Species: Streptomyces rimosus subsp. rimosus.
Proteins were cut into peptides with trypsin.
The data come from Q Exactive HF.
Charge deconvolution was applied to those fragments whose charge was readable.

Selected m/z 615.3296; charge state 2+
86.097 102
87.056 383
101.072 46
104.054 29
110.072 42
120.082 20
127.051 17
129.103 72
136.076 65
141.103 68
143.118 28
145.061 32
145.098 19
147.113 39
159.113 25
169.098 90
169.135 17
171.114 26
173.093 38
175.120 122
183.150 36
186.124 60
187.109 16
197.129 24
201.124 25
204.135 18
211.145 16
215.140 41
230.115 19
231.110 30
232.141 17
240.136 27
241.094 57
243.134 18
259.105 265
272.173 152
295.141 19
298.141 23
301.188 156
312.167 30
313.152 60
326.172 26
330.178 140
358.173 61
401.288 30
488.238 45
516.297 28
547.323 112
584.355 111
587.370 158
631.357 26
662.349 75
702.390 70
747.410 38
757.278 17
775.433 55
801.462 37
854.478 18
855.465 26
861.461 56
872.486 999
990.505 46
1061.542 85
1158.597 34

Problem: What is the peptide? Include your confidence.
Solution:
- GSNVPLDTTAVR (high)

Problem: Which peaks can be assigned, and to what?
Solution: 86.097 immonium L/I; 87.056 immonium N; 127.051 b2-H2O; 143.118 internal-AV-CO; 145.061 b2; 145.098 internal-TA-CO; 169.135 internal-VP-CO; 171.114 internal-AV; 173.093 internal-TA; 175.120 y1; 183.150 internal-PL-CO; 197.129 internal-VP; 211.145 internal-PL; 231.110 a3; 241.094 b3-H2O; 259.105 b3; 326.172 internal-PLD; 330.178 a4; 358.173 b4; 547.323 y5; 662.349 y6; 775.433 y7; 854.478 y8-H2O; 855.465 y8-NH3; 872.486 y8